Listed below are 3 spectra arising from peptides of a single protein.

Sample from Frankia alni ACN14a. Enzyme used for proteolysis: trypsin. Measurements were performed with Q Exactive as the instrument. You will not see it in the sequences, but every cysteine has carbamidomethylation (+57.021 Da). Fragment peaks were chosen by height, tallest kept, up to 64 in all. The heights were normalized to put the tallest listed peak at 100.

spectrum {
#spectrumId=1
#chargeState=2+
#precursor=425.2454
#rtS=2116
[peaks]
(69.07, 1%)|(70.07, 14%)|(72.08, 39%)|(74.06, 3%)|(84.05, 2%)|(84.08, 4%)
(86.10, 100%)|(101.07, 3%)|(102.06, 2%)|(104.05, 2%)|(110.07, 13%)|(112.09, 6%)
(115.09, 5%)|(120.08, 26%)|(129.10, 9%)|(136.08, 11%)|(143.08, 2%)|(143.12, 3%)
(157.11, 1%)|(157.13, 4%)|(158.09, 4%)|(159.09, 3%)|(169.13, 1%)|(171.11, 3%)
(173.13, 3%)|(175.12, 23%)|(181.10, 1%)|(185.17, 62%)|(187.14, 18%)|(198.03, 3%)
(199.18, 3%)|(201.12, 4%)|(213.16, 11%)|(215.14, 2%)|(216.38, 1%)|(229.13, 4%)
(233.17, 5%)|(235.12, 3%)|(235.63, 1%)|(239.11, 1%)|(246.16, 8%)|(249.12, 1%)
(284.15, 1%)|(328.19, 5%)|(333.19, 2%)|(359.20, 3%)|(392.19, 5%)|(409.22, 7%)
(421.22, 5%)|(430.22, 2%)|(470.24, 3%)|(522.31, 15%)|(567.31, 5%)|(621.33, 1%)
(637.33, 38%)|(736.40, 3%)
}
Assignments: y(1) 175.12, y(2) 246.16, y(3) 409.22, y(4) 522.31, y(5) 637.33, y(6) 736.40, b(2) 213.16, b(3) 328.19, y(1)-H2O 157.11, y(1)-NH3 158.09, y(2)-NH3 229.13, y(3)-NH3 392.19, a(2) 185.17, imm V 72.08, imm L/I 86.10, imm R-NH3 112.09, imm Y 136.08
Possible peptides:
  LVDLYAR: 99%

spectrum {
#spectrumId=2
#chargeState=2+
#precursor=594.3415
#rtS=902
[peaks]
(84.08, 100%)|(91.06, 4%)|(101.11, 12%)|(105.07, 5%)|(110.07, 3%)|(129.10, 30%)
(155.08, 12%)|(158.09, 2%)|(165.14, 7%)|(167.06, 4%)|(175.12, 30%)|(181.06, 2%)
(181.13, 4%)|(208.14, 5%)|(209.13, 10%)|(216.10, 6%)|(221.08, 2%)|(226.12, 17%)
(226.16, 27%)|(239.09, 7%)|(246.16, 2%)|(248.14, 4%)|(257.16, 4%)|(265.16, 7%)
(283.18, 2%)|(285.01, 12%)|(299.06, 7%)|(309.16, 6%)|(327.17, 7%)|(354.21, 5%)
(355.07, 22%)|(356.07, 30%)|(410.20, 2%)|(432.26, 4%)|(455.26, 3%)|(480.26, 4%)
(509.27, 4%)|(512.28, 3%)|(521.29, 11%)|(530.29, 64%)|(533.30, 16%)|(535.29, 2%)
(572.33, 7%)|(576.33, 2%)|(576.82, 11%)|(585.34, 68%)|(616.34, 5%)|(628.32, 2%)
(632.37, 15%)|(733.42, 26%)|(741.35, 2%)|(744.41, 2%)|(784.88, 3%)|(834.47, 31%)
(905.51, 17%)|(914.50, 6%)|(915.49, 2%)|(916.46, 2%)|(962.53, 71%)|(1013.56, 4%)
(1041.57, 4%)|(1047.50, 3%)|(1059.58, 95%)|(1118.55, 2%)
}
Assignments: y(1) 175.12, y(4) 432.26, y(5) 533.30, y(6) 632.37, y(7) 733.42, y(8) 834.47, y(9) 905.51, y(10) 962.53, y(11) 1059.58, y(11)^2 530.29, b(2) 226.16, b(3) 283.18, b(4) 354.21, b(5) 455.26, b(10) 914.50, b(11) 1013.56, y(1)-NH3 158.09, y(2)-NH3 257.16, y(11)-H2O 1041.57, y(11)-H2O^2 521.29, b(2)-H2O 208.14, b(2)-NH3 209.13, b(3)-H2O 265.16, a(1) 101.11, parent-H2O^2 585.34, internal PG 155.08, internal PGA 226.12, internal PGAT 327.17, imm K-NH3 84.08
Possible peptides:
  KPGATTVTSAVR: 99%

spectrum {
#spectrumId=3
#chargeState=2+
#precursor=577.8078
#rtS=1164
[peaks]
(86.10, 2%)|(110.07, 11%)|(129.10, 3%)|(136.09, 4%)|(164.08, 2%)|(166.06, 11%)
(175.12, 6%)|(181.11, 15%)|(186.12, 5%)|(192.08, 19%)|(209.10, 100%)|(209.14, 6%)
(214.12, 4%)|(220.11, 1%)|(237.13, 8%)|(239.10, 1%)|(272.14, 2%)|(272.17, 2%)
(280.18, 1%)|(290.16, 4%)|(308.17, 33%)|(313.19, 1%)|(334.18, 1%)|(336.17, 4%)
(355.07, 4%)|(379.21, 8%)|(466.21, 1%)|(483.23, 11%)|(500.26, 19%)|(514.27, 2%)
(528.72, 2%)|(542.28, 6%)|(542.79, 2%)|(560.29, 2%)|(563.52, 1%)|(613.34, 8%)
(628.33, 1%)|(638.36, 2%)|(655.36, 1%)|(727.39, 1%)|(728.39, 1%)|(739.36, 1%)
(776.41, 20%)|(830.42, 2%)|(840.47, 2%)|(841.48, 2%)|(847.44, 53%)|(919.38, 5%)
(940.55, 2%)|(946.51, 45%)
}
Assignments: y(1) 175.12, y(4) 500.26, y(5) 613.34, y(6) 776.41, y(7) 847.44, y(8) 946.51, b(2) 209.10, b(3) 308.17, b(4) 379.21, b(6) 655.36, y(2)-NH3 272.14, y(4)-NH3 483.23, y(7)-NH3 830.42, b(3)-H2O 290.16, a(2) 181.11, a(3) 280.18, internal HV-CO 209.14, internal HV 237.13, internal VAY 334.18, imm L/I 86.10, imm H 110.07
Possible peptides:
  AHVAYIPNNR: 99%

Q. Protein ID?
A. GTP cyclohydrolase 1 (folE2, Q0RBH4).

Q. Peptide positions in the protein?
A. AHVAYIPNNR (81-90), LVDLYAR (102-108), KPGATTVTSAVR (151-162).

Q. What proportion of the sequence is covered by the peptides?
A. 29 of 183 residues (16%).